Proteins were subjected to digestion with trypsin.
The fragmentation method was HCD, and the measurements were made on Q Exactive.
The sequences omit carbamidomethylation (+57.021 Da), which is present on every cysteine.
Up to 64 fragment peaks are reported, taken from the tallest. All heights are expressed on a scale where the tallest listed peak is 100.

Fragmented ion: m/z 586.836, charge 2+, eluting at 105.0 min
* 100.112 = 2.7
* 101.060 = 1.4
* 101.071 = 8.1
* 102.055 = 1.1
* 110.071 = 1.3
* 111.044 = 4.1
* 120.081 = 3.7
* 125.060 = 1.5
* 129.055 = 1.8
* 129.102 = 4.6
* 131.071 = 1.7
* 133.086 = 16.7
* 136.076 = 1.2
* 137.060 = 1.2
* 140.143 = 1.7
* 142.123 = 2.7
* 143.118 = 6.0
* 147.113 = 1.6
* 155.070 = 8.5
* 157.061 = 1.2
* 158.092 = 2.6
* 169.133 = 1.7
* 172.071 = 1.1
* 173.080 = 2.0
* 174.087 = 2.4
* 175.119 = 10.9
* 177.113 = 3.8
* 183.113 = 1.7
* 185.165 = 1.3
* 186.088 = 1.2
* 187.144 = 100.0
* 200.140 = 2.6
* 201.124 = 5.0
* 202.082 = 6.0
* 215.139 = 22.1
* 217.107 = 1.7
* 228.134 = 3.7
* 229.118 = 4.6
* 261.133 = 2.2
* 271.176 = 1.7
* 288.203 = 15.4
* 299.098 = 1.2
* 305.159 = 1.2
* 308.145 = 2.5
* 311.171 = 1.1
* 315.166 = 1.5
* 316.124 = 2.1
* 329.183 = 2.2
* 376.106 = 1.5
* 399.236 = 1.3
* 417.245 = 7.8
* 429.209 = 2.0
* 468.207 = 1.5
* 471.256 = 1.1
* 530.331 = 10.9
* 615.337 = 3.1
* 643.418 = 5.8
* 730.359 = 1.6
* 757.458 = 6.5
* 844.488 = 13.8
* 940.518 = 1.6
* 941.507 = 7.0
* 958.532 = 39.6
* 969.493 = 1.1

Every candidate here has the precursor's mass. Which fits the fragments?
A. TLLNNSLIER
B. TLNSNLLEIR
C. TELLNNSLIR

TLNSNLLEIR, choice B. Number of matched b and y ions: 5 for A, 10 for B and 2 for C.

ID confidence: very strong
Fragment ions:
187.144: a_2
958.532: y_8
215.139: b_2
288.203: y_2
844.488: y_7
530.331: y_4
175.119: y_1
417.245: y_3
941.507: y_8-NH3
757.458: y_6
202.082: NS internal
643.418: y_5
228.134: LN internal
158.092: y_1-NH3
200.140: LN-CO internal
174.087: NS-CO internal
329.183: b_3
316.124: NSN internal
429.209: LNSN internal
271.176: y_2-NH3
940.518: y_8-H2O
315.166: LNS internal
399.236: y_3-H2O
311.171: b_3-H2O
471.256: y_8-NH3^2+
102.055: imm. E